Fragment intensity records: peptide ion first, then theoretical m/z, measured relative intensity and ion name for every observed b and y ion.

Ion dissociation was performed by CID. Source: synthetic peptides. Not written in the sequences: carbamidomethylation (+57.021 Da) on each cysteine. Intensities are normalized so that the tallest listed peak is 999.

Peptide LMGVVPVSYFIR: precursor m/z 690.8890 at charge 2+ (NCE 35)
ion 881.488: 999 (y7)
ion 980.556: 391 (y8)
ion 500.290: 334 (b5)
ion 401.222: 143 (b4)
ion 1136.646: 142 (y10)
ion 302.153: 51 (b3)
ion 245.132: 43 (b2)
ion 288.203: 35 (y2)
ion 441.248: 29 (y7^2+)
ion 634.347: 24 (y11^2+)
ion 685.367: 21 (y5)
ion 490.782: 18 (y8^2+)
ion 598.335: 17 (y4)
ion 435.271: 16 (y3)
ion 568.827: 15 (y10^2+)
ion 784.435: 14 (y6)
ion 597.343: 12 (b6)
ion 1079.625: 11 (y9)
ion 946.507: 9 (b9)
ion 1206.659: 8 (b11)
ion 783.443: 8 (b8)
ion 1093.575: 5 (b10)
ion 1267.687: 1 (y11)
ion 696.411: 1 (b7)
ion 540.316: 1 (y9^2+)
ion 392.721: 1 (y6^2+)

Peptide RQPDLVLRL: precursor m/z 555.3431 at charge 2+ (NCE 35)
ion 613.440: 999 (y5)
ion 497.247: 986 (b4)
ion 489.796: 446 (b8^2+)
ion 709.399: 277 (b6)
ion 825.519: 254 (y7)
ion 500.355: 203 (y4)
ion 953.578: 189 (y8)
ion 822.483: 176 (b7)
ion 610.331: 97 (b5)
ion 285.167: 70 (b2)
ion 401.287: 41 (y3)
ion 288.203: 26 (y2)
ion 728.466: 24 (y6)
ion 477.293: 22 (y8^2+)
ion 978.584: 16 (b8)
ion 355.203: 14 (b6^2+)
ion 413.263: 12 (y7^2+)
ion 382.220: 10 (b3)
ion 250.681: 7 (y4^2+)
ion 305.669: 6 (b5^2+)
ion 249.127: 6 (b4^2+)
ion 364.737: 4 (y6^2+)
ion 307.223: 2 (y5^2+)

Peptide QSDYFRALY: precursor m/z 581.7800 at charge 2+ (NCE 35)
ion 491.243: 999 (b8^2+)
ion 669.372: 512 (y5)
ion 522.303: 377 (y4)
ion 182.081: 317 (y1)
ion 947.462: 211 (y7)
ion 981.479: 194 (b8)
ion 832.435: 153 (y6)
ion 295.165: 109 (y2)
ion 868.395: 105 (b7)
ion 434.701: 90 (b7^2+)
ion 797.358: 64 (b6)
ion 416.721: 55 (y6^2+)
ion 494.188: 51 (b4)
ion 366.202: 50 (y3)
ion 331.125: 46 (b3)
ion 216.098: 45 (b2)
ion 1034.494: 31 (y8)
ion 641.257: 25 (b5)
ion 399.182: 17 (b6^2+)
ion 517.751: 7 (y8^2+)
ion 474.235: 5 (y7^2+)
ion 335.190: 1 (y5^2+)

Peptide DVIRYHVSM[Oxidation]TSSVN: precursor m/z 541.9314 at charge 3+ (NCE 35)
ion 696.832: 999 (b12^2+)
ion 489.221: 282 (y9^2+)
ion 609.800: 175 (b10^2+)
ion 784.410: 112 (b6)
ion 232.129: 97 (y2)
ion 705.346: 86 (y12^2+)
ion 507.241: 81 (y5)
ion 559.277: 67 (b9^2+)
ion 741.308: 66 (y7)
ion 484.288: 54 (b4)
ion 215.103: 54 (b2)
ion 319.161: 39 (y3)
ion 442.243: 24 (b7^2+)
ion 883.478: 23 (b7)
ion 324.179: 19 (b5^2+)
ion 648.804: 19 (y11^2+)
ion 840.377: 16 (y8)
ion 647.351: 13 (b5)
ion 328.187: 11 (b3)
ion 970.510: 9 (b8)
ion 392.709: 6 (b6^2+)
ion 977.436: 1 (y9)
ion 1117.546: 1 (b9)
ion 1296.600: 1 (y11)

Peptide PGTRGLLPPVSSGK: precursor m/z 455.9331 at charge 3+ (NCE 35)
ion 336.190: 999 (y7^2+)
ion 695.420: 491 (b7)
ion 574.320: 364 (y6)
ion 396.740: 353 (b8^2+)
ion 348.214: 318 (b7^2+)
ion 671.372: 311 (y7)
ion 634.870: 82 (y13^2+)
ion 582.336: 58 (b6)
ion 291.672: 44 (b6^2+)
ion 445.266: 39 (b9^2+)
ion 287.663: 32 (y6^2+)
ion 378.198: 27 (y4)
ion 477.267: 26 (y5)
ion 606.359: 23 (y12^2+)
ion 610.343: 22 (b13^2+)
ion 392.732: 15 (y8^2+)
ion 494.801: 12 (b10^2+)
ion 412.230: 9 (b4)
ion 538.317: 7 (b11^2+)
ion 581.833: 6 (b12^2+)
ion 147.113: 6 (y1)
ion 784.456: 6 (y8)
ion 469.252: 4 (b5)
ion 204.134: 3 (y2)
ion 889.525: 2 (b9)
ion 792.473: 2 (b8)
ion 239.137: 2 (y5^2+)
ion 155.081: 2 (b2)
ion 235.130: 2 (b5^2+)
ion 256.129: 2 (b3)
ion 897.540: 1 (y9)
ion 954.562: 1 (y10)
ion 988.594: 1 (b10)

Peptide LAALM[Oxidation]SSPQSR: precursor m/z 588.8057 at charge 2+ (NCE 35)
ion 661.326: 999 (y6)
ion 487.262: 929 (y4)
ion 808.362: 916 (y7)
ion 496.745: 517 (y9^2+)
ion 574.294: 434 (y5)
ion 461.227: 319 (y8^2+)
ion 516.285: 293 (b5)
ion 256.166: 276 (b3)
ion 690.349: 193 (b7)
ion 921.446: 191 (y8)
ion 404.685: 162 (y7^2+)
ion 992.483: 145 (y9)
ion 532.264: 141 (y10^2+)
ion 369.250: 138 (b4)
ion 185.128: 120 (b2)
ion 262.151: 70 (y2)
ion 603.317: 58 (b6)
ion 915.460: 56 (b9)
ion 1002.492: 41 (b10)
ion 390.210: 22 (y3)
ion 175.119: 17 (y1)
ion 787.402: 9 (b8)
ion 1063.520: 8 (y10)
ion 331.167: 1 (y6^2+)

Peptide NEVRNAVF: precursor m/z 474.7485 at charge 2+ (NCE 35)
ion 783.411: 999 (b7)
ion 392.209: 744 (b7^2+)
ion 166.086: 391 (y1)
ion 342.675: 284 (b6^2+)
ion 343.161: 284 (b3)
ion 684.342: 281 (b6)
ion 705.404: 230 (y6)
ion 606.336: 110 (y5)
ion 244.093: 107 (b2)
ion 265.155: 82 (y2)
ion 499.262: 34 (b4)
ion 450.235: 11 (y4)
ion 613.305: 9 (b5)
ion 417.727: 9 (y7^2+)
ion 336.192: 4 (y3)
ion 834.447: 3 (y7)
ion 303.672: 2 (y5^2+)
ion 353.206: 2 (y6^2+)
ion 250.135: 1 (b4^2+)

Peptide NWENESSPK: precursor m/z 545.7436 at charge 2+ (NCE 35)
ion 790.358: 999 (y7)
ion 301.130: 303 (b2)
ion 661.315: 252 (y6)
ion 488.722: 176 (y8^2+)
ion 430.172: 110 (b3)
ion 331.161: 91 (y6^2+)
ion 331.198: 91 (y3)
ion 244.166: 68 (y2)
ion 418.230: 65 (y4)
ion 847.322: 37 (b7)
ion 760.290: 35 (b6)
ion 673.258: 35 (b5)
ion 274.140: 25 (y5^2+)
ion 976.437: 8 (y8)
ion 944.374: 6 (b8)

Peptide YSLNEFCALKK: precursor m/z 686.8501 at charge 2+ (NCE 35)
ion 561.802: 999 (y9^2+)
ion 605.318: 720 (y10^2+)
ion 1009.514: 655 (y8)
ion 766.428: 632 (y6)
ion 895.471: 401 (y7)
ion 619.360: 256 (y5)
ion 1122.598: 224 (y9)
ion 505.260: 190 (y8^2+)
ion 459.329: 120 (y4)
ion 1098.492: 114 (b9)
ion 607.272: 103 (b5)
ion 275.208: 102 (y2)
ion 1226.587: 91 (b10)
ion 251.103: 76 (b2)
ion 1209.630: 64 (y10)
ion 388.292: 56 (y3)
ion 478.230: 52 (b4)
ion 985.408: 33 (b8)
ion 448.239: 23 (y7^2+)
ion 754.341: 21 (b6)
ion 914.371: 18 (b7)
ion 364.187: 13 (b3)
ion 383.718: 5 (y6^2+)
ion 310.183: 1 (y5^2+)

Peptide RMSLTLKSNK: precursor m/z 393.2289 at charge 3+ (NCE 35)
ion 589.313: 999 (b5)
ion 589.367: 999 (y5)
ion 516.287: 818 (b9^2+)
ion 488.265: 816 (b4)
ion 348.188: 694 (y3)
ion 476.283: 632 (y4)
ion 702.397: 521 (b6)
ion 295.160: 386 (b5^2+)
ion 295.187: 386 (y5^2+)
ion 459.265: 307 (b8^2+)
ion 345.711: 220 (y6^2+)
ion 147.113: 150 (y1)
ion 690.414: 133 (y6)
ion 288.149: 95 (b2)
ion 238.645: 92 (y4^2+)
ion 830.492: 53 (b7)
ion 511.289: 50 (y9^2+)
ion 261.156: 43 (y2)
ion 445.769: 32 (y8^2+)
ion 244.636: 23 (b4^2+)
ion 890.531: 18 (y8)
ion 415.749: 17 (b7^2+)
ion 402.253: 13 (y7^2+)
ion 188.094: 12 (b3^2+)
ion 131.081: 9 (y2^2+)
ion 803.499: 7 (y7)
ion 917.524: 2 (b8)
ion 1021.571: 2 (y9)

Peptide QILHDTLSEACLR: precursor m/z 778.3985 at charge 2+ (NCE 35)
ion 714.369: 999 (y12^2+)
ion 601.285: 460 (y10^2+)
ion 1064.504: 424 (y9)
ion 735.345: 385 (y6)
ion 949.477: 315 (y8)
ion 519.267: 310 (b9^2+)
ion 519.271: 310 (y4)
ion 657.827: 299 (y11^2+)
ion 1201.563: 255 (y10)
ion 848.429: 236 (y7)
ion 648.313: 204 (y5)
ion 1314.647: 177 (y11)
ion 475.242: 151 (y8^2+)
ion 691.343: 145 (b12^2+)
ion 708.367: 140 (b6)
ion 492.293: 115 (b4)
ion 821.452: 112 (b7)
ion 1108.563: 89 (b10)
ion 1381.678: 84 (b12)
ion 355.234: 80 (b3)
ion 411.229: 70 (b7^2+)
ion 1037.526: 67 (b9)
ion 448.234: 65 (y3)
ion 607.320: 64 (b5)
ion 908.484: 49 (b8)
ion 368.176: 37 (y6^2+)
ion 1427.731: 33 (y12)
ion 634.801: 23 (b11^2+)
ion 242.150: 17 (b2)
ion 1268.594: 15 (b11)

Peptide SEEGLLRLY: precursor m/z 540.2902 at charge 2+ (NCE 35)
ion 564.350: 999 (y4)
ion 785.415: 934 (b7)
ion 451.266: 843 (y3)
ion 863.499: 813 (y7)
ion 734.456: 606 (y6)
ion 295.165: 550 (y2)
ion 898.499: 510 (b8)
ion 217.082: 382 (b2)
ion 516.230: 346 (b5)
ion 629.314: 264 (b6)
ion 449.753: 260 (b8^2+)
ion 182.081: 233 (y1)
ion 432.253: 189 (y7^2+)
ion 346.124: 177 (b3)
ion 393.211: 137 (b7^2+)
ion 677.434: 134 (y5)
ion 403.146: 69 (b4)
ion 496.774: 35 (y8^2+)
ion 339.221: 4 (y5^2+)
ion 992.541: 1 (y8)